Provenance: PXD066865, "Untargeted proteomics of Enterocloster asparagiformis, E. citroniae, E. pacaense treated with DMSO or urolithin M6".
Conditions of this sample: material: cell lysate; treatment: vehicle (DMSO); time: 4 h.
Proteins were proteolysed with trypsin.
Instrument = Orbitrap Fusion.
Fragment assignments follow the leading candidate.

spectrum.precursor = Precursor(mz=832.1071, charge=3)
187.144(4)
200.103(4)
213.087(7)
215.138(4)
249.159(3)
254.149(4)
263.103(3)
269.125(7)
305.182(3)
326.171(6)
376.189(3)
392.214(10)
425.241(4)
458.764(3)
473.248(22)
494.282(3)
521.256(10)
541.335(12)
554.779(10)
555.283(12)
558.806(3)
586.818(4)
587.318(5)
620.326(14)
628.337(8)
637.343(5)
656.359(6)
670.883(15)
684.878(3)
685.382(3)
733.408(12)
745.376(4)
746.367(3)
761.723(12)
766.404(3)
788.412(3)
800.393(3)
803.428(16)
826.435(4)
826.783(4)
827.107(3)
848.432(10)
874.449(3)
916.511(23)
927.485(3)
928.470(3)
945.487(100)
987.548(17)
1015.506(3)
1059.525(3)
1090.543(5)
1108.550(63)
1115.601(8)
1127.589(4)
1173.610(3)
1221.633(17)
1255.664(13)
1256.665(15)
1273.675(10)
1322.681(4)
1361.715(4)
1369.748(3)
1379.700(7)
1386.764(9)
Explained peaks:
305.182: y3
392.214: y4
521.256: y5
620.326: y6
733.408: y7
848.432: y8
945.487: y9
473.248: y9++
1108.550: y10
554.779: y10++
1221.633: y11
1322.681: y12
1379.700: y13
541.335: b5
656.359: b6
803.428: b7
916.511: b8
458.764: b8++
987.548: b9
494.282: b9++
1115.601: b10
586.818: b11++
1273.675: b12
637.343: b12++
1386.764: b13
1090.543: y10-H2O
745.376: y14-H2O++
1255.664: b12-H2O
628.337: b12-H2O++
684.878: b13-H2O++
766.404: b14-H2O++
826.435: parent-NH3+++
187.144: internal TI-CO
200.103: internal AQ
213.087: internal PD
215.138: internal TI
263.103: internal DF
326.171: internal PDI
376.189: internal IDF
425.241: internal PDIV
555.283: y10++ M+1
587.318: b11++ M+1
685.382: b13-H2O++ M+1
1256.665: b12-H2O M+1
Suggested sequence: KLEGIDFLAQGTIYPDIVESGTK
How sure: very strong
Intensity explained: 85%
Bonds covered: 16 of 22
Observed mass: 2493.299 Da
Order not shown by the fragments: K1-I5, G21-K23